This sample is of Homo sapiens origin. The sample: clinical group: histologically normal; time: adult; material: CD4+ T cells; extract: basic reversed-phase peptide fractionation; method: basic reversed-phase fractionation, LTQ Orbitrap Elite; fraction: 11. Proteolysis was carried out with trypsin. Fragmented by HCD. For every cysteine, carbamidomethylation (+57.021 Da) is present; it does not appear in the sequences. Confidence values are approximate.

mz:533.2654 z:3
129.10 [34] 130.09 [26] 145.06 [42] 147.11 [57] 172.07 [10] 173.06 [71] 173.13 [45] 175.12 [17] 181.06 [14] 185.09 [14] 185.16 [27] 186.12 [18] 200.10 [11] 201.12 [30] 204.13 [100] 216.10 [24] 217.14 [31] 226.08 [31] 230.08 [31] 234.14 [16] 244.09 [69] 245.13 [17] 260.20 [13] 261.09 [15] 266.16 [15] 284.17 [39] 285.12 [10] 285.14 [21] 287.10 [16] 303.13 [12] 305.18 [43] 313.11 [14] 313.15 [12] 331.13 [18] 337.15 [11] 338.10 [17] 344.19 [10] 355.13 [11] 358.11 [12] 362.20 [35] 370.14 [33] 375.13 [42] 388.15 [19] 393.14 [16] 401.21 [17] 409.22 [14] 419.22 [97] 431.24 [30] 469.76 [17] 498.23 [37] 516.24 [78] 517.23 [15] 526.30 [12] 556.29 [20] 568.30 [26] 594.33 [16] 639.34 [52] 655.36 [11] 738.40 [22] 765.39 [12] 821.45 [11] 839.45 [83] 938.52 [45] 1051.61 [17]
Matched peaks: 147.11 is y1 +K | 284.17 is y2 +H | 431.24 is y3 +F | 568.30 is y4 +H | 639.34 is y5 +A | 738.40 is y6 +V | 839.45 is y7 +T | 938.52 is y8 +V | 469.76 is y8^2 | 1051.61 is y9 +L | 526.30 is y9^2 | 173.06 is b1 +(carb)-E | 287.10 is b2 +N | 129.10 is y1-18 | 130.09 is y1-17 | 266.16 is y2-18 | 821.45 is y7-18 | 145.06 is a1 | 388.15 is a3 | 375.13 is NEM internal | 409.22 is TVAH internal
Candidate sequences:
* (carb)-ENEMLVTVAHFHK (confidence 99%)
Mods: carbamylation on the N-terminus
Error: +1.6 ppm
Intensity explained: 38%
Bond coverage: 11 of 12
Protein: Ubiquitin carboxyl-terminal hydrolase 7 (USP7, Q93009)
Position in protein: 985-997
Observed mass: 1596.774 Da